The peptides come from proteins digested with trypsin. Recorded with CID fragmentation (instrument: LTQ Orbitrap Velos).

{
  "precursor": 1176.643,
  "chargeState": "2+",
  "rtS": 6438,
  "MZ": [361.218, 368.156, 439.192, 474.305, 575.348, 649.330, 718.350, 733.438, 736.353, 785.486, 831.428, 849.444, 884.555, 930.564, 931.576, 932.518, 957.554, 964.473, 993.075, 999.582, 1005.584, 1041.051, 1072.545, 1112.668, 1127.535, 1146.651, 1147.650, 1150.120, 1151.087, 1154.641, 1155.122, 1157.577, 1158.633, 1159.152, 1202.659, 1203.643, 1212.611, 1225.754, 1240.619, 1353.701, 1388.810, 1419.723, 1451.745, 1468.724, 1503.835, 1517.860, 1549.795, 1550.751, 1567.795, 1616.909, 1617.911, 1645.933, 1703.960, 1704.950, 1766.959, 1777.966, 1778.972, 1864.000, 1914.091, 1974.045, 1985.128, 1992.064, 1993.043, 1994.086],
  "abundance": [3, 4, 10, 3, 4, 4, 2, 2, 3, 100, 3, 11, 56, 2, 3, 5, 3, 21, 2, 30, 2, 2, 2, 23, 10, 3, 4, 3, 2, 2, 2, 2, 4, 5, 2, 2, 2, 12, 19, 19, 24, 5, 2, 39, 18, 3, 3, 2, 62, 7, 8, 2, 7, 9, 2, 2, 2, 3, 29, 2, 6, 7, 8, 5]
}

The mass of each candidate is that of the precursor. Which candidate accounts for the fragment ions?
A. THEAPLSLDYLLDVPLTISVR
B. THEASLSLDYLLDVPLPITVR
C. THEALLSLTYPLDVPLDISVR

THEAPLSLDYLLDVPLTISVR, listed as A. Matched b and y ions: 28 for A, 6 for B and 9 for C.

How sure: confident
Annotation:
361.218,y3+
474.305,y4+
575.348,y5+
785.486,y7+
884.555,y8+
999.582,y9+
1112.668,y10+
1225.754,y11+
1388.810,y12+
1503.835,y13+
1616.909,y14+
1703.960,y15+
1914.091,y17+
957.554,y17++
1985.128,y18+
993.075,y18++
368.156,b3+
439.192,b4+
649.330,b6+
736.353,b7+
849.444,b8+
964.473,b9+
1127.535,b10+
1240.619,b11+
1353.701,b12+
1468.724,b13+
1567.795,b14+
1992.064,b18+
718.350,b7-H2O+
831.428,b8-H2O+
1549.795,b14-H2O+
1974.045,b18-H2O+
1617.911,y14+ iso1
1704.950,y15+ iso1